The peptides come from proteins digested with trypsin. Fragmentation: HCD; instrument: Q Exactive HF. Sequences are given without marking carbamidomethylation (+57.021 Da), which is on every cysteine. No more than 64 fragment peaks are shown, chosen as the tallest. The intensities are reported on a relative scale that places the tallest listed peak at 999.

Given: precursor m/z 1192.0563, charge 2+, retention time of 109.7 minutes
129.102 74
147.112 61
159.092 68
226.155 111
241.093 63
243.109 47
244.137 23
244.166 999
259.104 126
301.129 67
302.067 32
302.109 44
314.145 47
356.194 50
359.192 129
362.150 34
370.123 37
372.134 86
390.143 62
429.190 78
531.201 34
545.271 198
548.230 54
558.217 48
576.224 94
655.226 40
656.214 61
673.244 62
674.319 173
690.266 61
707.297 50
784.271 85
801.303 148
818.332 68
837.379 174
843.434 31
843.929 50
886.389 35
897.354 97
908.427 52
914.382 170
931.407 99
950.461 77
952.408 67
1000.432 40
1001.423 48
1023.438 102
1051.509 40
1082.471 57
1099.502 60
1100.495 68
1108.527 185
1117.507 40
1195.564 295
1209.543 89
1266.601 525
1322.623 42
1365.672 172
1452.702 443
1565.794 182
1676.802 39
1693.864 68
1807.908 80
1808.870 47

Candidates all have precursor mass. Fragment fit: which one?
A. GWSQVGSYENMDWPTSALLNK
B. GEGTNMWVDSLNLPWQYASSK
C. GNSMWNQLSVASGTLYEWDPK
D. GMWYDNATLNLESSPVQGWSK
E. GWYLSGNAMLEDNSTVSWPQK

Select C (GNSMWNQLSVASGTLYEWDPK).

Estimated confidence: almost certain
Labelled peaks:
m/z 244.17: y2
m/z 1266.60: y11
m/z 1452.70: y13
m/z 1195.56: y10
m/z 545.27: y4
m/z 1108.53: y9
m/z 1565.79: y14
m/z 837.38: y6
m/z 674.32: y5
m/z 1365.67: y12
m/z 914.38: b8-NH3
m/z 801.30: b7-NH3
m/z 359.19: y3
m/z 259.10: b3
m/z 226.16: y2-H2O
m/z 931.41: b8
m/z 576.22: b5
m/z 372.13: b4-H2O
m/z 1807.91: y16
m/z 429.19: WNQ internal
m/z 950.46: y7
m/z 129.10: y1-H2O
m/z 159.09: W immonium
m/z 1693.86: y15
m/z 1100.50: b10-NH3
m/z 818.33: b7
m/z 301.13: WN internal
m/z 241.09: b3-H2O
m/z 390.14: b4
m/z 673.24: b6-NH3
m/z 690.27: b6
m/z 147.11: y1
m/z 1099.50: b10-H2O
m/z 548.23: a5
m/z 356.19: NQL internal
m/z 1001.42: b9-NH3
m/z 558.22: b5-H2O
m/z 243.11: NQ internal
m/z 1051.51: y8
m/z 1000.43: b9-H2O
m/z 1117.51: b10
m/z 1676.80: y15-NH3
m/z 362.15: a4